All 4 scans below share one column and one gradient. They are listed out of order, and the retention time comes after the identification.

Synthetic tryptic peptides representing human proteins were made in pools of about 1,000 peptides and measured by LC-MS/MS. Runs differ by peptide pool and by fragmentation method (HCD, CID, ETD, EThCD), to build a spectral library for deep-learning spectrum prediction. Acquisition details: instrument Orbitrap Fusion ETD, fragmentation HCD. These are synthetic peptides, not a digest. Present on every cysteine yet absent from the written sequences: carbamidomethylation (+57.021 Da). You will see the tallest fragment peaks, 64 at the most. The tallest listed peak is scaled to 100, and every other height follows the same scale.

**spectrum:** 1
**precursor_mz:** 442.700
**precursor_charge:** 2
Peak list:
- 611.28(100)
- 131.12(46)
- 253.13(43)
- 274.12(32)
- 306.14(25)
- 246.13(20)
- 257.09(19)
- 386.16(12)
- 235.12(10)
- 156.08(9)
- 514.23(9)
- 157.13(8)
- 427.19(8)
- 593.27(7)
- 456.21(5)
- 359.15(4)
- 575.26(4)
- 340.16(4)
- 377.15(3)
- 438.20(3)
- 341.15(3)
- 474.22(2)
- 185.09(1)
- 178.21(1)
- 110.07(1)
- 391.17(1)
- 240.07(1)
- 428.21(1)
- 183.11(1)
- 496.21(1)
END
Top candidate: LCPSSSPH
Confidence: firm, 99%
Assigned peaks:
611.28,y6+
253.13,y2+
274.12,b2+
306.14,y6++
246.13,a2+
386.16,y7++
235.12,y2-H2O+
156.08,y1+
514.23,y5+
427.19,y4+
593.27,y6-H2O+
456.21,int(PSSSP)
359.15,int(PSSS)
340.16,y3+
377.15,y7-H2O++
185.09,int(PS)
110.07,immonium H
496.21,y5-H2O+
tR = 11.7 min

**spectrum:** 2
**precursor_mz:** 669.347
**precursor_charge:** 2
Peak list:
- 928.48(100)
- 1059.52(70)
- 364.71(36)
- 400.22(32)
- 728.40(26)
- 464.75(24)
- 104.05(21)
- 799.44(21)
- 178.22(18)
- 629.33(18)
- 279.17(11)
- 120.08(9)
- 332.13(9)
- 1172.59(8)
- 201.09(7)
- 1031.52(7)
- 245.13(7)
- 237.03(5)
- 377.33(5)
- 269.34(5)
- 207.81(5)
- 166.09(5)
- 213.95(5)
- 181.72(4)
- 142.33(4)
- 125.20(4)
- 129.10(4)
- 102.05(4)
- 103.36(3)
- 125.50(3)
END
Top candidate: RSSAQVVAEMLF
Confidence: firm, 99%
Assigned peaks:
928.48,b9+
1059.52,b10+
364.71,b7++
400.22,b8++
728.40,b7+
464.75,b9++
104.05,immonium M
799.44,b8+
629.33,b6+
279.17,y2+
120.08,immonium F
332.13,int(AEM)
1172.59,b11+
201.09,int(AE)
166.09,y1+
102.05,immonium E
tR = 49.3 min

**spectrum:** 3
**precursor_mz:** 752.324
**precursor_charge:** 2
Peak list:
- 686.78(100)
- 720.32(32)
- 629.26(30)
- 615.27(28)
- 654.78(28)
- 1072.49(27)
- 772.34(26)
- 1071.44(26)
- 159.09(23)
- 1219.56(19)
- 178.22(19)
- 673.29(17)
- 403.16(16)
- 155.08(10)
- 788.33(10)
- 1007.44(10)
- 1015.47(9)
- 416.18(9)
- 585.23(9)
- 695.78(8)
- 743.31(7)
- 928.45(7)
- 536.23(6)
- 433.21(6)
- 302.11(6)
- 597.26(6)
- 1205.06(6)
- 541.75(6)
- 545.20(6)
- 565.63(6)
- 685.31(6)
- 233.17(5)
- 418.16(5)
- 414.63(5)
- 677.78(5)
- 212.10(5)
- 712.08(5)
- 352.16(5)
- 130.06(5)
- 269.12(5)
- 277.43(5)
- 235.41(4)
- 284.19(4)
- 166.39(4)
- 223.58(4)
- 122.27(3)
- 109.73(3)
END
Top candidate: PGGGM(+15.99)EKDGPEWDL
Confidence: firm, 99%
Assigned peaks:
686.78,b13++
720.32,p-CH4SO++
629.26,b12++
1071.44,b11+
159.09,immonium W
155.08,b2+
788.33,b8+
743.31,p-H2O++
536.23,b11++
433.21,y3+
302.11,int(WD)
545.20,b6+
212.10,b3+
352.16,b5-CH4SO+
269.12,b4+
tR = 36.0 min

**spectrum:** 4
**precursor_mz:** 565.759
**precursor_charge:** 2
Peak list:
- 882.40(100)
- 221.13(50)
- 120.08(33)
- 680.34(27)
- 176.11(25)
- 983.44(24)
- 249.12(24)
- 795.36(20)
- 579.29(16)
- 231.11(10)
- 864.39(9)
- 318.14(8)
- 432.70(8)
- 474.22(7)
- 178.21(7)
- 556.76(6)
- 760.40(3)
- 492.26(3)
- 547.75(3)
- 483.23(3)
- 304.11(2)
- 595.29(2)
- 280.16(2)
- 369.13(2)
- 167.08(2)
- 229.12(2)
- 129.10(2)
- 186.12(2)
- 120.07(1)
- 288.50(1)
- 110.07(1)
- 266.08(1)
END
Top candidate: FTSDTSSRMV
Confidence: firm, 99%
Assigned peaks:
882.40,b8+
221.13,a2+
120.08,immonium F
680.34,y6+
983.44,y9+
249.12,b2+
795.36,y7+
579.29,y5+
231.11,b2-H2O+
864.39,b8-H2O+
318.14,b3-H2O+
432.70,b8-H2O++
556.76,p-H2O++
492.26,y4+
304.11,int(TSD)
tR = 23.6 min